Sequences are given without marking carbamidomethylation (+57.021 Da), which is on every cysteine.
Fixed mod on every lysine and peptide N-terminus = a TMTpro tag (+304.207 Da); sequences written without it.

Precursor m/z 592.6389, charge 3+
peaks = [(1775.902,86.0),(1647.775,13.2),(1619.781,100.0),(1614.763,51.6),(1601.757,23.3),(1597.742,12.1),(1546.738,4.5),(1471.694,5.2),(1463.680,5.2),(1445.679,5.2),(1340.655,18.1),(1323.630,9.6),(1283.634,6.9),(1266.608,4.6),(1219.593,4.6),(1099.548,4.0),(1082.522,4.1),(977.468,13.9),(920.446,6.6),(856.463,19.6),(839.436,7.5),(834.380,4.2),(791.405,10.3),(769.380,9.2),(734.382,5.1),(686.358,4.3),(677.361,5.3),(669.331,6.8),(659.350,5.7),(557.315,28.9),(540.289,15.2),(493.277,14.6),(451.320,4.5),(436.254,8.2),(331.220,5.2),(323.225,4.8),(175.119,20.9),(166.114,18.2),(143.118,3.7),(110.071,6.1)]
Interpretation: MGPSGGEGIEPERR, confident
Mods: only the fixed ones
Matched intensity: 58%
Bonds covered: 11 of 13
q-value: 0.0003
From protein: LIM and SH3 domain protein 1 (Lasp1, Q99MZ8)
Location: 131-144
Organism: Rattus norvegicus
Peak annotations:
  175.119 y1
  331.220 y2
  166.114 y2++
  557.315 y4
  686.358 y5
  856.463 y7
  1099.548 y10
  1283.634 y12
  1340.655 y13
  436.254 b1
  493.277 b2
  677.361 b4
  734.382 b5
  791.405 b6
  920.446 b7
  977.468 b8
  1219.593 b10
  1445.679 b12
  540.289 y4-NH3
  669.331 y5-NH3
  839.436 y7-NH3
  1082.522 y10-NH3
  1266.608 y12-NH3
  1323.630 y13-NH3
  659.350 b4-H2O
  1775.902 precursor

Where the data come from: Sample origin: Rattus norvegicus. Sample details: material: hippocampus; time: young adult (8 weeks old at start); tmt mix: ethanol gavage and water gavage rats; fraction: 15. The proteins had been digested by trypsin. Source instrument: Q Exactive HF.